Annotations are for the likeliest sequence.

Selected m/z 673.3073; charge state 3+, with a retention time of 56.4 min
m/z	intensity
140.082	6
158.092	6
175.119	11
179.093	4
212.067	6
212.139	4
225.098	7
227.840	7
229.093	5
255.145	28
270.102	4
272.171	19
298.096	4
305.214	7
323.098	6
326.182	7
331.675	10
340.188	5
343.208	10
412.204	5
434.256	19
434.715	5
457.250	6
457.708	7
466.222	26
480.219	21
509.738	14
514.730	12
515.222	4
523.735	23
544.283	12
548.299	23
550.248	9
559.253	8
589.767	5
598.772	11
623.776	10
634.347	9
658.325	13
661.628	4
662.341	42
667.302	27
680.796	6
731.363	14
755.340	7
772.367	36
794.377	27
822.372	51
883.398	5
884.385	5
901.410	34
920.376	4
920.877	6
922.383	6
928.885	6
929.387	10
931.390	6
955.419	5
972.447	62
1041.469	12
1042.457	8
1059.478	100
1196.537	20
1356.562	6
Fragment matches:
y1 +R 175.119
y2 +P 272.171
y3 +A 343.208
y4 +N 457.250
y5 +S 544.283
y6 +N 658.325
y7 +N 772.367
y8 +E 901.410
y9 +A 972.447
y10 +S 1059.478
y11 +H 1196.537
y11^2+ 598.772
y12 +C[Carbamidomethyl] 1356.562
b1 +[TMTpro]-E 434.256
b2 +N 548.299
b3 +N 662.341
b4 +C[Carbamidomethyl] 822.372
b5^2+ +H 480.219
b6^2+ +S 523.735
b7^2+ +A 559.253
b8^2+ +E 623.776
b9^2+ +N 680.796
y1-NH3 158.092
y2-NH3 255.145
y3-NH3 326.182
y7-NH3 755.340
y8-H2O 883.398
y8-NH3 884.385
y9-NH3 955.419
y10-H2O 1041.469
y10-NH3 1042.457
y11-H2O^2+ 589.767
b6-H2O^2+ 514.730
b6-NH3^2+ 515.222
b7-H2O^2+ 550.248
a3 634.347
a4 794.377
parent-H2O^3+ 667.302
int. HS 225.098
int. NN 229.093
int. C[Carbamidomethyl]H-CO 270.102
int. C[Carbamidomethyl]H 298.096
cleaved tag 305.214
Proposed sequence: [TMTpro]-ENNC[Carbamidomethyl]HSAENNSNAPR, probability 99%
Theoretical neutral mass: 2016.8993 Da
Mass error: +0.4 ppm
Explained intensity: 82%
Bond coverage: 14 of 14
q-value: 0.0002
Source protein: N-acetyltransferase ESCO2 (ESCO2, Q56NI9)
Residues: 179-193
Precursor neutral mass: 2016.900 Da
Residues the ladder does not order: none

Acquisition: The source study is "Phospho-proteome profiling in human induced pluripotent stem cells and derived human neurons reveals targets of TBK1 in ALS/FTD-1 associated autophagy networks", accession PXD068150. The sample under study is from Homo sapiens. Experimental condition: method: TMTpro 18-plex, Orbitrap HCD MS2. Proteolysis was carried out with trypsin. How were the ions fragmented? By HCD.